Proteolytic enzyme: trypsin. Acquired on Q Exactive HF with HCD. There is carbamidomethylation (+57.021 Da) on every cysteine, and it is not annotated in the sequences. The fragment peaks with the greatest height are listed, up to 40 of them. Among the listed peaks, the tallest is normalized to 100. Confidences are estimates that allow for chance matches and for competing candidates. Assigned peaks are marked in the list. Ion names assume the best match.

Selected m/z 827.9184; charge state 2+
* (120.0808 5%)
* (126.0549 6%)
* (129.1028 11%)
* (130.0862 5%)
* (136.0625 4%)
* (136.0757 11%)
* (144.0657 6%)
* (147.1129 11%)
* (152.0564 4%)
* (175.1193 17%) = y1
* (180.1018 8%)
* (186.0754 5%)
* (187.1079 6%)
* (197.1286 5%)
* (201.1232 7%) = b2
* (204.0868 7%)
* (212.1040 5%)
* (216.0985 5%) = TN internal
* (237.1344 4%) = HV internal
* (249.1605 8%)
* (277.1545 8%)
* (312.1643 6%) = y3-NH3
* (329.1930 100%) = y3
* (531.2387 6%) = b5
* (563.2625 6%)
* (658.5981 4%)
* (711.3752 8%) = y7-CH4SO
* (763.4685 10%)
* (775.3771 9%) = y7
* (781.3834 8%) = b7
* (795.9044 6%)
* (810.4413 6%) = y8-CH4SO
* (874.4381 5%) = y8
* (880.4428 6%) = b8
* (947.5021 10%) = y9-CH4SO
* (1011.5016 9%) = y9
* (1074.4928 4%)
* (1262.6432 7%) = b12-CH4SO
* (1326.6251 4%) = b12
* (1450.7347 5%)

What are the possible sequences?
LSDTNIHVLM[Oxidation]ADPGR
Estimated probability: 99%

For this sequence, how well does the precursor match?
The deviation from the calculated m/z of 827.9145 is +4.7 ppm.

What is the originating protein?
Retinol dehydrogenase 13 (dhs-24, Q9U1Y6, Caenorhabditis elegans), residues 235 to 249.

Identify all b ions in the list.
b2, b5, b7, b8 and b12.

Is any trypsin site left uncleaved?
No missed cleavages.